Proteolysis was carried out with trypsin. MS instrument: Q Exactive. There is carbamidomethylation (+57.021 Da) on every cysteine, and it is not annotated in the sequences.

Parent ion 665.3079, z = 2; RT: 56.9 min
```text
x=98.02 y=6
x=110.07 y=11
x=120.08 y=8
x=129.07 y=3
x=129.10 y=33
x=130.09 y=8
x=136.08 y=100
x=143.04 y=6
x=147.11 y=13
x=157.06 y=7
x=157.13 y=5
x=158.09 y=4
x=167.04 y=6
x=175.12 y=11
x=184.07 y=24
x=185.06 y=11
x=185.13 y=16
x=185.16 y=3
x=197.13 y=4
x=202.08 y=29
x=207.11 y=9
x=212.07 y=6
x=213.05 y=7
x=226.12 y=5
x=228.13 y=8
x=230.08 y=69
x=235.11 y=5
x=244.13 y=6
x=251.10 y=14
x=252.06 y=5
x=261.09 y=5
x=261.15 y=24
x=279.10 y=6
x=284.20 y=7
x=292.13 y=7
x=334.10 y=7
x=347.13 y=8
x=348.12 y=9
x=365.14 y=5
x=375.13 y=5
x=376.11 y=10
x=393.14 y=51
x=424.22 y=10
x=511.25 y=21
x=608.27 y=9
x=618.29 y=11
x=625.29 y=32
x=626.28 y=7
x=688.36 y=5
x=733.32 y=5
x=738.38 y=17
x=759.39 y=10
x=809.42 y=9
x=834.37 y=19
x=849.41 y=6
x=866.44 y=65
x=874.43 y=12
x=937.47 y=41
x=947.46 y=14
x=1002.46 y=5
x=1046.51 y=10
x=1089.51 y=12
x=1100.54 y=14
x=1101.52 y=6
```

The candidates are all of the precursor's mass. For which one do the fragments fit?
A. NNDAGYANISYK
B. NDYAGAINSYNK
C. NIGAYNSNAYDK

Best fit: B
The counts of b and y ions that match are 2 for A, 12 for B and 3 for C.

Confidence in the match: 99%
Peaks accounted for: {"147.11": "y1", "261.15": "y2", "424.22": "y3", "511.25": "y4", "625.29": "y5", "738.38": "y6", "809.42": "y7", "866.44": "y8", "937.47": "y9", "1100.54": "y10", "230.08": "b2", "393.14": "b3", "129.10": "y1-H2O", "130.09": "y1-NH3", "244.13": "y2-NH3", "608.27": "y5-NH3", "849.41": "y8-NH3", "212.07": "b2-H2O", "213.05": "b2-NH3", "375.13": "b3-H2O", "376.11": "b3-NH3", "202.08": "a2", "365.14": "a3", "129.07": "int AG", "157.13": "int AI-CO", "185.13": "int AI", "207.11": "int YA-CO", "228.13": "int IN", "235.11": "int YA", "251.10": "int SY", "279.10": "int DY", "292.13": "int YAG", "136.08": "Y immonium"}
Apparently also in the isolation window: AAVSQDAAAELER [z=2] - y1 175.12, y6 688.36, y7 759.39, y8 874.43, y10 1089.51